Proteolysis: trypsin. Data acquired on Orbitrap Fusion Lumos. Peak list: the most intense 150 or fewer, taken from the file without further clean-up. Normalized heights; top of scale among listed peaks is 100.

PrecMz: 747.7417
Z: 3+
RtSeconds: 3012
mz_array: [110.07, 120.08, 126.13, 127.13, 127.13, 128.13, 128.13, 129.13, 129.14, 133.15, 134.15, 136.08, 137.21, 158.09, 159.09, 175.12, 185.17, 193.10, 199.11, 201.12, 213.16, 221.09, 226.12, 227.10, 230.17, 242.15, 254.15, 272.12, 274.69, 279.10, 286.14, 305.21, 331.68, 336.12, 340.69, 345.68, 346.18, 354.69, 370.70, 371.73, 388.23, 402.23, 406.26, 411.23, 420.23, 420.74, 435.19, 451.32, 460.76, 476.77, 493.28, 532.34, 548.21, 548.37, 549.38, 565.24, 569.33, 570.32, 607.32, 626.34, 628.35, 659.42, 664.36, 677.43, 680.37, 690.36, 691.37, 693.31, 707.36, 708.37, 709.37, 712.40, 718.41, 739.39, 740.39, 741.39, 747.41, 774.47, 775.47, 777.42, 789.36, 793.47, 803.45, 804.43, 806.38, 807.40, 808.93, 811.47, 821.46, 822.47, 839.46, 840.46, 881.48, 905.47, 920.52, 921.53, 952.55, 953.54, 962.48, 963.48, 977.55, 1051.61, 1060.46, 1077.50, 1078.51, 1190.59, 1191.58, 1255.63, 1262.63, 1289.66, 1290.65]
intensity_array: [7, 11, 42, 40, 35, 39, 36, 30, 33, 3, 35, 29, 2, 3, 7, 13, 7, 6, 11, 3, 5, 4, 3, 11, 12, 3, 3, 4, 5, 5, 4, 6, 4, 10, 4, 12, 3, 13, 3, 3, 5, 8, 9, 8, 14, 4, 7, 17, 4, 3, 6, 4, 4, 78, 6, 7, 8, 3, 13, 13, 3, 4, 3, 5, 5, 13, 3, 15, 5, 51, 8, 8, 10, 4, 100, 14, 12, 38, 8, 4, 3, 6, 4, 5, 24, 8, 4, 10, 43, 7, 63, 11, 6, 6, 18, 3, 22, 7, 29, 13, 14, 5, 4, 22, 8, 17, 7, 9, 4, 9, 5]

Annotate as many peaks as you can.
{"126.13": "tag reporter", "127.13": "tag reporter", "127.13": "tag reporter", "128.13": "tag reporter", "128.13": "tag reporter", "129.13": "tag reporter", "129.14": "tag reporter", "133.15": "tag reporter", "134.15": "tag reporter", "136.08": "imm Y", "158.09": "y1-NH3", "175.12": "y1", "185.17": "int VL-CO", "193.10": "int YG-CO", "213.16": "int VL", "221.09": "int YG", "242.15": "int IQ", "272.12": "int DGV", "305.21": "intact tag", "406.26": "b1", "548.21": "y4-NH3", "565.24": "y4", "569.33": "b2", "626.34": "b3", "693.31": "y5", "712.40": "a4", "740.39": "b4", "789.36": "y6-NH3", "806.38": "y6", "811.47": "a5", "821.46": "b5-H2O", "822.47": "b5-H2O isotope", "839.46": "b5", "840.46": "b5 isotope", "905.47": "y7", "952.55": "b6", "962.48": "y8", "963.48": "y8 isotope", "1051.61": "b7", "1060.46": "y9-NH3", "1077.50": "y9", "1078.51": "y9 isotope", "1190.59": "y10", "1289.66": "y11", "1290.65": "y11 isotope"}

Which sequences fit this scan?
(+304.21)-TYGNVLVLDGVIQC(+57.02)TER
Probability correct: 90%
Probable second peptide in the scan: (+304.21)-GMNTLVGYDLVPEPK(+304.21) [z=3] - y1 451.32, b2 493.28, y2 548.37, b3 607.32, b4 708.37, y4 774.47, b6 920.52, b7 977.55, b9 1255.63